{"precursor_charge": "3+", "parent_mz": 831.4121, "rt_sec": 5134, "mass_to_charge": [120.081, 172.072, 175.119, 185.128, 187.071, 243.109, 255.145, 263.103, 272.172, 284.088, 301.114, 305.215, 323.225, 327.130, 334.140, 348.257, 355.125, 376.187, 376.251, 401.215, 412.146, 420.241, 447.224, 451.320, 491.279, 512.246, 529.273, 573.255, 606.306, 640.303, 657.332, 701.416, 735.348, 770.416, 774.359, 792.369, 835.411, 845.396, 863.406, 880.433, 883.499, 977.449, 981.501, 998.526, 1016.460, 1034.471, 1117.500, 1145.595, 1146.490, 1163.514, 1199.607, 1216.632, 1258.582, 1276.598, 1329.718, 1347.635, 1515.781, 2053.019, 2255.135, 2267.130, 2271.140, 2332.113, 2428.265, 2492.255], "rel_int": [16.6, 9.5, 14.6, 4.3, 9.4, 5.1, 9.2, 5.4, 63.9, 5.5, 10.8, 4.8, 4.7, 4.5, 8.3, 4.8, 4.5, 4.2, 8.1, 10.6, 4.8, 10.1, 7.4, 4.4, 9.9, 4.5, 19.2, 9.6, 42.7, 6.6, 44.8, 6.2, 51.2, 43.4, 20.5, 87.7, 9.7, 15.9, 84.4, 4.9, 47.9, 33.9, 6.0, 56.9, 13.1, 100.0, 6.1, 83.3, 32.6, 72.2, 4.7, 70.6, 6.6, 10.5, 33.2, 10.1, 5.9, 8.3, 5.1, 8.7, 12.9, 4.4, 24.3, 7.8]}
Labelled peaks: 120.08 = Imm-F; 172.07 = int(NG); 175.12 = y1; 185.13 = int(LA); 187.07 = int(AD); 243.11 = int(GAN); 255.15 = y2-NH3; 263.10 = int(FD); 272.17 = y2; 301.11 = int(NGE); 305.22 = whole tag; 334.14 = int(AFD); 376.19 = int(FDL); 401.22 = y3; 420.24 = b1; 447.22 = int(LAFD); 491.28 = b2; 512.25 = y4-NH3; 529.27 = y4; 606.31 = b3; 640.30 = y5-NH3; 657.33 = y5; 735.35 = b4; 770.42 = y6; 774.36 = b5-H2O; 792.37 = b5; 835.41 = a6; 845.40 = b6-H2O; 863.41 = b6; 883.50 = y7; 977.45 = b7; 981.50 = y8-NH3; 998.53 = y8; 1016.46 = b8-H2O; 1034.47 = b8; 1145.60 = y9; 1146.49 = b9-NH3; 1163.51 = b9; 1199.61 = y10-NH3; 1216.63 = y10; 1258.58 = b10-H2O; 1276.60 = b10; 1329.72 = y11; 1347.64 = b11; 1515.78 = y13
Sequences that fit:
- [TMTpro]-DADEGANGELAFDLLQQEPR - confident
Elemental formula: C100[13C]7H167N27[15N]2O39
Theoretical neutral mass: 2491.2152 Da
Error: -0.3 ppm
Matched intensity: 90%
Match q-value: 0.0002
Neutral mass: 2491.214 Da
Order taken from the database: none

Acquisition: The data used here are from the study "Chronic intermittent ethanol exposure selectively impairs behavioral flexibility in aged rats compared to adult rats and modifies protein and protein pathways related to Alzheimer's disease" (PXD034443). The specimen is from Rattus norvegicus. Conditions of this sample: material: hippocampus; time: aged (70 weeks old at start); tmt mix: ethanol gavage and water gavage rats; fraction: 9. Protease: trypsin. Data were collected on Q Exactive HF.